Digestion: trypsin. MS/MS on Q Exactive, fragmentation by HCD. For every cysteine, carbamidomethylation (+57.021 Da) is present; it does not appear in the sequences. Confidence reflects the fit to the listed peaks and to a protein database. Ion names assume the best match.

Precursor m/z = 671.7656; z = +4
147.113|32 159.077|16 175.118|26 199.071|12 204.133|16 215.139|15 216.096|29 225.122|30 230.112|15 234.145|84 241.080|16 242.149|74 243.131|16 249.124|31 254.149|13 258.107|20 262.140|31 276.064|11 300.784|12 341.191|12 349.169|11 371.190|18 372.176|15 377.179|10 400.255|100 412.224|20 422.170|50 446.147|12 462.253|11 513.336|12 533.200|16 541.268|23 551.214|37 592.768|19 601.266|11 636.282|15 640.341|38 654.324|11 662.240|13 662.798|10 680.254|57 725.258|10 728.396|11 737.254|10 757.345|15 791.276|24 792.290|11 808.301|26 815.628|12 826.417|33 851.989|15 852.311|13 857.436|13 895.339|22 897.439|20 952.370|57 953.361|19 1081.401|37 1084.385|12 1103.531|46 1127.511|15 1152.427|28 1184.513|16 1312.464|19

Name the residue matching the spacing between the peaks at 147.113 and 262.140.
Gap: 115.027 | Match: aspartate (D) | Residue mass: 115.027

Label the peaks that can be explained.
147.113 = y1 +K, 262.140 = y2 +D, 422.170 = y3 +C, 551.214 = y4 +E, 680.254 = y5 +E, 808.301 = y6 +Q, 895.339 = y7 +S, 952.370 = y8 +G, 1081.401 = y9 +E, 1152.427 = y10 +A, 1312.464 = y11 +C, 725.258 = y12++ +H, 242.149 = b2 +IQ, 371.190 = b3 +E, 533.200 = y4-H2O, 662.240 = y5-H2O, 791.276 = y6-NH3, 225.122 = b2-NH3, 258.107 = AEG internal

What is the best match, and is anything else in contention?
IQEFCEQHYHCAEGSQEECDK
Confidence: 0.99
Other possibilities: none close

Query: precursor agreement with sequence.
-1.5 ppm, based on a calculated m/z of 671.7666.

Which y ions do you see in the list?
y1, y2, y3, y4, y5, y6, y7, y8, y9, y10, y11 and y12.

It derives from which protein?
Tyrosine aminotransferase (Tat, P04694), residues 434 to 454.